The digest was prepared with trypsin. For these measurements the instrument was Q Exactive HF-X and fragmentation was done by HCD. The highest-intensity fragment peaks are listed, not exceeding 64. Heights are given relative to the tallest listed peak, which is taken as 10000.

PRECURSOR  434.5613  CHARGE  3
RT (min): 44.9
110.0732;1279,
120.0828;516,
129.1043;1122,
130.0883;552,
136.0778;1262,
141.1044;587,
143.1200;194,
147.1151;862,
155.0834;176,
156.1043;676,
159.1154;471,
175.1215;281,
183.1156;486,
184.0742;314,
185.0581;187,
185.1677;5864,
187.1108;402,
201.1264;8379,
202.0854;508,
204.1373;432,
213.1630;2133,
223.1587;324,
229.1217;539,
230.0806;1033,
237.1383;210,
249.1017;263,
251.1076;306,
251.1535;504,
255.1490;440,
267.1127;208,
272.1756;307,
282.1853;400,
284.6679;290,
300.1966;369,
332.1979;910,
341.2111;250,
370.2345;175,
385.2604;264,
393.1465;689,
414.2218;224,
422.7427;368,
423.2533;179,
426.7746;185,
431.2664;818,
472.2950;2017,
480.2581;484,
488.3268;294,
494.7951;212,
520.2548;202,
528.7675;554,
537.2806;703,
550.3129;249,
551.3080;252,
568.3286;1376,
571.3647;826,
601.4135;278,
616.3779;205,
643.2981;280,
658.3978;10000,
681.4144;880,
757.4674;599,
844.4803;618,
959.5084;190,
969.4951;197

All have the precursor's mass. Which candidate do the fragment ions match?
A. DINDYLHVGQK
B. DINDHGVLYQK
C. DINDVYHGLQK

It's A: DINDYLHVGQK. How many b and y ions does each candidate match? 13 for A, 8 for B and 7 for C.

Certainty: 98%
Marked peaks:
ion	m/z
Imm-H	110.0732
y1-H2O	129.1043
y1-NH3	130.0883
Imm-Y	136.0778
y1	147.1151
a2	201.1264
b2	229.1217
y5++	284.6679
y3	332.1979
y6++	341.2111
NDY internal	393.1465
YLH internal	414.2218
y7++	422.7427
y4	431.2664
y8++	480.2581
y9-NH3++	528.7675
y9++	537.2806
y5	568.3286
y6	681.4144
y7	844.4803
y8	959.5084